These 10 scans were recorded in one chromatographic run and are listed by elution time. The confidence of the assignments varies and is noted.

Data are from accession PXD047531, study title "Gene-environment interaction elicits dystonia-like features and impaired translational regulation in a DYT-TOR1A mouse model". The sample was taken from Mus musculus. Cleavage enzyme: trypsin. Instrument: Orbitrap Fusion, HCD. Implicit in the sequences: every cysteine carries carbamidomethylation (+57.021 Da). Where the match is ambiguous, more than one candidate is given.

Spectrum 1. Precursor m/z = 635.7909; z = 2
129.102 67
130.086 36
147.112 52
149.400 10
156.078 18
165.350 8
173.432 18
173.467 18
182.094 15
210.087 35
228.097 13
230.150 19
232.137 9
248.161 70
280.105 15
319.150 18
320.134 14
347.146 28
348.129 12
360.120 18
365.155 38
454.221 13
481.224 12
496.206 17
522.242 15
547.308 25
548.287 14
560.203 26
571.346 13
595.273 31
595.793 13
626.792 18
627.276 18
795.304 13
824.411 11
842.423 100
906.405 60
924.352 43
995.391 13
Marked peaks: 147.112 -> y1 +K, 248.161 -> y2 +T, 547.308 -> y5 +AEV, 522.242 -> y9++, 228.097 -> b2 +(+42.01)-AN, 365.155 -> b3 +H, 795.304 -> b7, 924.352 -> b8 +E, 129.102 -> y1-H2O, 130.086 -> y1-NH3, 230.150 -> y2-H2O, 842.423 -> y8-CH4SO, 210.087 -> b2-H2O, 347.146 -> b3-H2O, 348.129 -> b3-NH3, 626.792 -> p-H2O++, 627.276 -> p-NH3++, 360.120 -> int(PM(+15.99)D), 560.203 -> int(PM(+15.99)DAE)
Peptide: (+42.01)-ANHPM(+15.99)DAEVTK 80%; alternatively none of these 20%

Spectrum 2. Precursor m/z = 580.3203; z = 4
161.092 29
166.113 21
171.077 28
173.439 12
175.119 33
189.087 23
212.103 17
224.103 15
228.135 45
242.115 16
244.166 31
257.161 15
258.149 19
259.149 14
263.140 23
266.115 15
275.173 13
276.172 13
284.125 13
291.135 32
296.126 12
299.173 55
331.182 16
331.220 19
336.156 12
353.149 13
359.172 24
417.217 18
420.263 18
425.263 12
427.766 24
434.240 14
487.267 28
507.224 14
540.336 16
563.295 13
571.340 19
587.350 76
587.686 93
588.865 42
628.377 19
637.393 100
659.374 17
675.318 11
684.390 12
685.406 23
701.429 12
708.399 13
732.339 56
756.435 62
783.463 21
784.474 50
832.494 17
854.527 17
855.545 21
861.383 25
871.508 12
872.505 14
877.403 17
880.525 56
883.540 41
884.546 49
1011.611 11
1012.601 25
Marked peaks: 175.119 -> y1 +R, 331.220 -> y2 +R, 166.113 -> y2++, 854.527 -> y7, 427.766 -> y7++, 540.336 -> y9++ +PK, 588.865 -> y10++ +P, 637.393 -> y11++ +P, 425.263 -> y11+++, 701.429 -> y12++ +K, 880.525 -> y16++, 587.350 -> y16+++, 659.374 -> y18+++ +SE, 189.087 -> b2 +ST, 628.377 -> y11-H2O++, 871.508 -> y16-H2O++, 171.077 -> b2-H2O, 161.092 -> a2, 212.103 -> int(PGG), 224.103 -> int(GPS-H2O), 242.115 -> int(GPS), 266.115 -> int(EPG-H2O), 284.125 -> int(EPG), 359.172 -> int(PGGF), 420.263 -> int(KPPP), 487.267 -> int(PGGFK), 587.686 -> y16+++ 13C
Peptide: STGPSEPGGFKPPPKPVIVDRR 90%
Mods: none
Precursor error: -0.9 ppm
Cleavages seen: 10 of 21

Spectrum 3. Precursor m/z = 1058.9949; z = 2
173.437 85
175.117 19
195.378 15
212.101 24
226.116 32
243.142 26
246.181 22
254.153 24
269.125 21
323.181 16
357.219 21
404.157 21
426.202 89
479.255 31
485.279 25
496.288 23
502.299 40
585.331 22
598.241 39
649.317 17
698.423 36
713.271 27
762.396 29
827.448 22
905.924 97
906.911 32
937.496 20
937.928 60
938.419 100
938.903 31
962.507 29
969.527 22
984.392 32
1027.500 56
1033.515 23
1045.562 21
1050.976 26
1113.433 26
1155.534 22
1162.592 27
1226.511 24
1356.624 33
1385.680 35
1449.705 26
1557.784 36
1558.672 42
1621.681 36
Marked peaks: 246.181 -> y2 +VK, 502.299 -> y4 +QQ, 962.507 -> y8, 1033.515 -> y9 +A, 1162.592 -> y10 +E, 1621.681 -> y15, 937.928 -> y18++ +PGV, 243.142 -> b2 +KN, 496.288 -> b5 +PGV, 1226.511 -> b13, 357.219 -> y3-NH3, 485.279 -> y4-NH3, 585.331 -> y5-CH4SO, 698.423 -> y6-CH4SO, 905.924 -> y18-CH4SO++, 226.116 -> b2-NH3, 479.255 -> b5-NH3, 269.125 -> int(NPG), 404.157 -> int(M(+15.99)QQ)
Peptide: KNPGVGN(+0.98)GDDEAAELM(+15.99)QQVK 75%; alternatively none of these 25%

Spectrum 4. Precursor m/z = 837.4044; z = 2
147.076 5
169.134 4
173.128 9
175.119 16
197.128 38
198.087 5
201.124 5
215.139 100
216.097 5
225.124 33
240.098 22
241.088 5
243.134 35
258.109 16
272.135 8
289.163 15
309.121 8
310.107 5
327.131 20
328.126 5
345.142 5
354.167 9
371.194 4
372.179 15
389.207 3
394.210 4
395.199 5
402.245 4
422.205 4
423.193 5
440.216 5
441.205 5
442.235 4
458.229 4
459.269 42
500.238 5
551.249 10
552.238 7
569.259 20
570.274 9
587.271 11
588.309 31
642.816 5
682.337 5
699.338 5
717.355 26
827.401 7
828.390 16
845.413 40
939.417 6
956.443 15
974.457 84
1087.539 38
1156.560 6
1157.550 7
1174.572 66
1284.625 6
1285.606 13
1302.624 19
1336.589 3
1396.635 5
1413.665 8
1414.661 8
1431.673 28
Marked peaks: 175.119 -> y1 +R, 289.163 -> y2 +N, 402.245 -> y3 +L, 459.269 -> y4 +G, 588.309 -> y5 +E, 717.355 -> y6 +E, 845.413 -> y7 +Q, 974.457 -> y8 +E, 1087.539 -> y9 +I, 1174.572 -> y10 +S, 1302.624 -> y11 +Q, 1431.673 -> y12 +E, 243.134 -> b2 +(+42.01)-SI, 372.179 -> b3 +E, 500.238 -> b4 +Q, 587.271 -> b5 +S, 272.135 -> y2-NH3, 699.338 -> y6-H2O, 827.401 -> y7-H2O, 956.443 -> y8-H2O, 1156.560 -> y10-H2O, 1157.550 -> y10-NH3, 1284.625 -> y11-H2O, 1285.606 -> y11-NH3, 642.816 -> y11-H2O++, 1413.665 -> y12-H2O, 225.124 -> b2-H2O, 354.167 -> b3-H2O, 569.259 -> b5-H2O, 682.337 -> b6-H2O, 215.139 -> a2, 173.128 -> int(SI-CO), 198.087 -> int(QS-H2O), 201.124 -> int(SI), 216.097 -> int(QS), 240.098 -> int(EQ-H2O), 258.109 -> int(EQ), 327.131 -> int(EQS-H2O), 345.142 -> int(EQS), 371.194 -> int(IEQ), 1414.661 -> y12-H2O 13C
Peptide: (+42.01)-SIEQSIEQEEGLNR 80%; alternatively none of these 20%

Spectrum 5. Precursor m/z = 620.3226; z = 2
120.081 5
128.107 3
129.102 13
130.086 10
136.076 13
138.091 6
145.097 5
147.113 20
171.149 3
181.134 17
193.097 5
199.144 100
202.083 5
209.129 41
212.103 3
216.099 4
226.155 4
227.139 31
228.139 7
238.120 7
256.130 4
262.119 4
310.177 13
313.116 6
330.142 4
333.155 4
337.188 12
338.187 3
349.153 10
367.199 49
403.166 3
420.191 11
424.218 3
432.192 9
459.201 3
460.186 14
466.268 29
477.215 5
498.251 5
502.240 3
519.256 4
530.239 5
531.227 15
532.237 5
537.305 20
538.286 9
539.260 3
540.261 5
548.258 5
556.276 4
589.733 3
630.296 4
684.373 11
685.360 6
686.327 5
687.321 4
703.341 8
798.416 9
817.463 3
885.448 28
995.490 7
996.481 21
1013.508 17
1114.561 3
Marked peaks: 147.113 -> y1 +K, 310.177 -> y2 +Y, 367.199 -> y3 +G, 466.268 -> y4 +V, 537.305 -> y5 +A, 684.373 -> y6 +F, 798.416 -> y7 +N, 885.448 -> y8 +S, 1013.508 -> y9 +Q, 1114.561 -> y10 +T, 227.139 -> b2 +(+26.02)-VT, 556.276 -> b5 +QSN, 703.341 -> b6 +F, 129.102 -> y1-H2O, 130.086 -> y1-NH3, 995.490 -> y9-H2O, 996.481 -> y9-NH3, 498.251 -> y9-H2O++, 209.129 -> b2-H2O, 337.188 -> b3-H2O, 424.218 -> b4-H2O, 199.144 -> a2, 202.083 -> int(SN), 216.099 -> int(QS), 262.119 -> int(NF), 330.142 -> int(QSN), 333.155 -> int(NFA), 349.153 -> int(SNF), 420.191 -> int(SNFA), 120.081 -> imm. F, 136.076 -> imm. Y
Peptide: (+26.02)-VTQSNFAVGYK 85%; alternatively none of these 15%
Mods: an acetaldehyde adduct on the N-terminus
Precursor error: +0.9 ppm
Cleavages seen: 10 of 10

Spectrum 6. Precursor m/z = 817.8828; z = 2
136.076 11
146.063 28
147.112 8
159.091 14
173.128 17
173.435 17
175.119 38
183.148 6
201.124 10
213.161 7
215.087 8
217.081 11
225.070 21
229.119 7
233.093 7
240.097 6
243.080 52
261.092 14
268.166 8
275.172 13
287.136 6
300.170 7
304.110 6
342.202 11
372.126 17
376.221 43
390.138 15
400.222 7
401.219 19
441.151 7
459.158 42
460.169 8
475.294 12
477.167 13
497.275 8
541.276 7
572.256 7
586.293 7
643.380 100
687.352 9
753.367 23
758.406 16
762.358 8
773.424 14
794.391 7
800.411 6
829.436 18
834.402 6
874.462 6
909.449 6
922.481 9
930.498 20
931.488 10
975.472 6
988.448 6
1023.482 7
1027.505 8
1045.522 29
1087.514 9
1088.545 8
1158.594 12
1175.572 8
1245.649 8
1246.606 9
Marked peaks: 147.112 -> y1 +K, 275.172 -> y3 +GA, 376.221 -> y4 +T, 475.294 -> y5 +V, 643.380 -> y7 +PA, 758.406 -> y8 +D, 829.436 -> y9 +A, 930.498 -> y10 +T, 1045.522 -> y11 +D, 1158.594 -> y12 +L, 1245.649 -> y13 +S, 261.092 -> b2 +(+42.01)-MS, 390.138 -> b3 +E, 477.167 -> b4 +S, 201.124 -> y2-NH3, 1027.505 -> y11-H2O, 243.080 -> b2-H2O, 372.126 -> b3-H2O, 459.158 -> b4-H2O, 146.063 -> a1, 233.093 -> a2, 217.081 -> int(SE), 229.119 -> int(LD), 268.166 -> int(PAV), 497.275 -> int(PAVTGA)
Peptide: (+42.01)-MSESLDTADPAVTGAK 90%
Mods: acetylation on the N-terminus
Precursor error: +0.3 ppm
Cleavages seen: 12 of 15

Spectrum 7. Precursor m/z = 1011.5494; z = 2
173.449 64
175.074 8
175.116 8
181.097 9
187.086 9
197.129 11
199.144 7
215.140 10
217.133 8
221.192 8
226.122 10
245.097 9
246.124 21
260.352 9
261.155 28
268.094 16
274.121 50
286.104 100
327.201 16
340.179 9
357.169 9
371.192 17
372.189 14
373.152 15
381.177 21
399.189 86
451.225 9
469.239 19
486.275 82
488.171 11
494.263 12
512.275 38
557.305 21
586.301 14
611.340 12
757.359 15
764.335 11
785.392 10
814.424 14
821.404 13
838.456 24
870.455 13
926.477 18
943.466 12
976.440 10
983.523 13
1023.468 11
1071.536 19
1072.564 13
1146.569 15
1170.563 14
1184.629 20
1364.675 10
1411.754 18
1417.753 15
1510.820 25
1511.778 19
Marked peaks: 261.155 -> y2 +NK, 486.275 -> y4 +PQ, 557.305 -> y5 +A, 943.466 -> y8 +EEQ, 1071.536 -> y9 +K, 1184.629 -> y10 +L, 1411.754 -> y12 +NL, 1510.820 -> y13 +V, 286.104 -> b2 +(+42.01)-DQ, 399.189 -> b3 +L, 512.275 -> b4 +I, 611.340 -> b5 +V, 838.456 -> b7 +NL, 372.189 -> y3-NH3, 469.239 -> y4-NH3, 268.094 -> b2-H2O, 381.177 -> b3-H2O, 494.263 -> b4-H2O, 371.192 -> a3, 327.201 -> int(IVN)
Peptide: (+42.01)-DQLIVNLLKEEQAPQNK 85%; alternatively none of these 15%
Mods: acetylation on the N-terminus
Precursor error: +2.4 ppm
Cleavages seen: 10 of 16

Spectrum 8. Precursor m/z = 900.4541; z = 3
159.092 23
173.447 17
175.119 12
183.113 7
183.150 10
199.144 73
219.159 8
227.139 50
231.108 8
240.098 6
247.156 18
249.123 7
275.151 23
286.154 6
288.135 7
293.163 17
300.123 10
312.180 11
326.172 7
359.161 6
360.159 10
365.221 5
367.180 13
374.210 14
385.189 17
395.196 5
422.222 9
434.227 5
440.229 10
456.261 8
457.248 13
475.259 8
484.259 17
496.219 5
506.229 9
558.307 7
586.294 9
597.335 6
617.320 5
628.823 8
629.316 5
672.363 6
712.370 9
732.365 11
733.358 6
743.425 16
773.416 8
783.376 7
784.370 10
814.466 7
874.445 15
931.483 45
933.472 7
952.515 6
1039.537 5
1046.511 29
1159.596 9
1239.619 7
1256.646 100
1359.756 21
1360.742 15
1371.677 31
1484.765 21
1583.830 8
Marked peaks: 175.119 -> y1 +R, 312.180 -> y2 +H, 672.363 -> y5 +NFV, 773.416 -> y6 +T, 931.483 -> y8 +GT, 1046.511 -> y9 +D, 1159.596 -> y10 +I, 1256.646 -> y11 +P, 628.823 -> y11++, 1371.677 -> y12 +D, 1484.765 -> y13 +I, 1583.830 -> y14 +V, 227.139 -> b2 +(+26.02)-TV, 374.210 -> b3 +F, 475.259 -> b4 +T, 732.365 -> b6 +EQ, 1239.619 -> y11-NH3, 1039.537 -> y18-H2O++, 457.248 -> b4-H2O, 586.294 -> b5-H2O, 199.144 -> a2, 249.123 -> int(FT), 288.135 -> int(TW), 326.172 -> int(IDP), 359.161 -> int(TEQ), 367.180 -> int(PTW-H2O), 385.189 -> int(PTW), 484.259 -> int(PTWV), 506.229 -> int(FTEQ), 712.370 -> int(PTWVID), 159.092 -> imm. W
Peptide: (+26.02)-TVFTEQPTWVIDPIDGTTNFVHR 85%; alternatively none of these 15%
Mods: an acetaldehyde adduct on the N-terminus
Precursor error: +0.5 ppm
Cleavages seen: 15 of 22

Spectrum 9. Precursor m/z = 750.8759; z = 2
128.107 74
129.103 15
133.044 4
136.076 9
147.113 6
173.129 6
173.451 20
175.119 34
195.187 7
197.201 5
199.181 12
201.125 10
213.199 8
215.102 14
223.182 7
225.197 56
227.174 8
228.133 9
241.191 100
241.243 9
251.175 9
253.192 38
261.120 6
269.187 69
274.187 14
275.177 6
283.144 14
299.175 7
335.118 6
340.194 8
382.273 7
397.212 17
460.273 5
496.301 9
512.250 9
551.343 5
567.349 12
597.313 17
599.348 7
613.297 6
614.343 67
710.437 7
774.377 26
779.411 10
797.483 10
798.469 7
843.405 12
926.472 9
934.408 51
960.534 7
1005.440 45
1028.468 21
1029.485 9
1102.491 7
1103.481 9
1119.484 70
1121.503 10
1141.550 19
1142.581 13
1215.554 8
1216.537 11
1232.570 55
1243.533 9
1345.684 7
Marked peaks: 175.119 -> y1 +R, 274.187 -> y2 +V, 460.273 -> y3 +W, 614.343 -> y5 +PG, 774.377 -> y6 +C, 934.408 -> y7 +C, 1005.440 -> y8 +A, 1119.484 -> y9 +N, 1232.570 -> y10 +L, 269.187 -> b2 +(+42.01)-IL, 382.273 -> b3 +L, 567.349 -> b5 +NA, 597.313 -> y5-NH3, 1215.554 -> y10-NH3, 251.175 -> b2-H2O, 128.107 -> a1, 241.191 -> a2, 199.181 -> int(LL-CO), 227.174 -> int(LL), 228.133 -> int(LN), 299.175 -> int(LNA), 133.044 -> imm. C(cam)
Peptide: (+42.01)-ILLNACCPGWVR 75%; alternatively none of these 25%

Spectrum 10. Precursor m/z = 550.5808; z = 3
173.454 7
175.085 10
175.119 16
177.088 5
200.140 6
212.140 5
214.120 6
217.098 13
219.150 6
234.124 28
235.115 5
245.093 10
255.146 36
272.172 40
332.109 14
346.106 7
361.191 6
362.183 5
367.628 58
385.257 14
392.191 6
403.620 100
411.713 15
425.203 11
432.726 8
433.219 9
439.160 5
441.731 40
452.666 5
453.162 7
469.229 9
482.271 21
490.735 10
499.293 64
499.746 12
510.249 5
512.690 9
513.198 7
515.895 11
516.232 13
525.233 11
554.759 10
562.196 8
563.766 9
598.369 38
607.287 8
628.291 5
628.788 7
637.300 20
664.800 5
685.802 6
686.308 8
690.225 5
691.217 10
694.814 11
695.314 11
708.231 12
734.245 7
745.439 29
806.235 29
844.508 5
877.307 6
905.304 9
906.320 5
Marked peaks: 175.119 -> y1 +R, 272.172 -> y2 +P, 385.257 -> y3 +I, 598.369 -> y5 +VN, 745.439 -> y6 +F, 844.508 -> y7 +V, 563.766 -> y9++ +E(+37.95)D, 637.300 -> y10++ +F, 425.203 -> y10+++, 694.814 -> y11++ +D, 806.235 -> b6, 905.304 -> b7 +V, 255.146 -> y2-NH3, 482.271 -> y4-NH3, 554.759 -> y9-H2O++, 628.291 -> y10-H2O++, 628.788 -> y10-NH3++, 685.802 -> y11-H2O++, 245.093 -> b2-NH3, 234.124 -> a2, 877.307 -> a7, 214.120 -> int(VN), 361.191 -> int(FVN), 686.308 -> y11-H2O++ 13C, 695.314 -> y11++ 13C
Peptide: NFDFEDVFVNIPR + a calcium ion in place of two protons (+37.947 Da) (site open) 90%